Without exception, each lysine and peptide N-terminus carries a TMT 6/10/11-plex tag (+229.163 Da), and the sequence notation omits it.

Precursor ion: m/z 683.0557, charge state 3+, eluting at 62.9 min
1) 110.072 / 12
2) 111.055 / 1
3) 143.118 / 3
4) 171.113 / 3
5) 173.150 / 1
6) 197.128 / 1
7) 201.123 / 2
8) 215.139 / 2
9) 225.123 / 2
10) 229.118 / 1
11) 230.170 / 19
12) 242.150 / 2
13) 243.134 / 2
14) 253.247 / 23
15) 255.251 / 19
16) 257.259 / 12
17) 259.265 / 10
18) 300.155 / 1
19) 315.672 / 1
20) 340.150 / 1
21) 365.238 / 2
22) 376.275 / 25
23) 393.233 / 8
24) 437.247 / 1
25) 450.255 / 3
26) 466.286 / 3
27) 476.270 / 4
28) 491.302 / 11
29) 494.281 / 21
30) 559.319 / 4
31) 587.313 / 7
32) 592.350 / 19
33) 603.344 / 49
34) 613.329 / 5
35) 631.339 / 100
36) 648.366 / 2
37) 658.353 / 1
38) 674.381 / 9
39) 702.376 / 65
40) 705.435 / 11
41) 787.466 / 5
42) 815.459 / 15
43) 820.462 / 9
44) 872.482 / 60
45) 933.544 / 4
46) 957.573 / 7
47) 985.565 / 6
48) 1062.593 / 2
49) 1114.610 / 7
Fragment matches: {"110.07": "immonium H", "143.12": "internal-LG-CO", "171.11": "internal-LG", "197.13": "internal-LT-H2O", "201.12": "internal-LD-CO", "215.14": "internal-LT", "225.12": "internal-LE-H2O", "229.12": "internal-LD", "230.17": "cleaved tag", "242.15": "internal-ALG", "243.13": "internal-LE", "300.16": "internal-GLE", "365.24": "a1+", "376.28": "y1+", "393.23": "b1+", "466.29": "a2+", "476.27": "b2-H2O+", "491.30": "y2+", "494.28": "b2+", "592.35": "y3+", "603.34": "a3+", "613.33": "b3-H2O+", "631.34": "b3+", "674.38": "a4+", "702.38": "b4+", "705.44": "y4+", "787.47": "a5+", "815.46": "b5+", "820.46": "y5+", "872.48": "b6+", "933.54": "y6+", "957.57": "a7+", "985.57": "b7+", "1062.59": "y7+", "1114.61": "b8+"}
Peptide: YTHALGLELDLTDK
Reliability: almost certain, 99%
Mods: only the fixed ones | Backbone bonds with an ion: 13 of 13 | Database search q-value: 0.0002 | Stretches of unproven order: none

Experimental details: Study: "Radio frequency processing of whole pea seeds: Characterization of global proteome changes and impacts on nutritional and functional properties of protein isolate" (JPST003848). The material is from Lathyrus oleraceus subsp. oleraceus. Experimental condition: material: seed protein isolate. Proteolysis was carried out with trypsin. Instrument for these spectra: Q Exactive.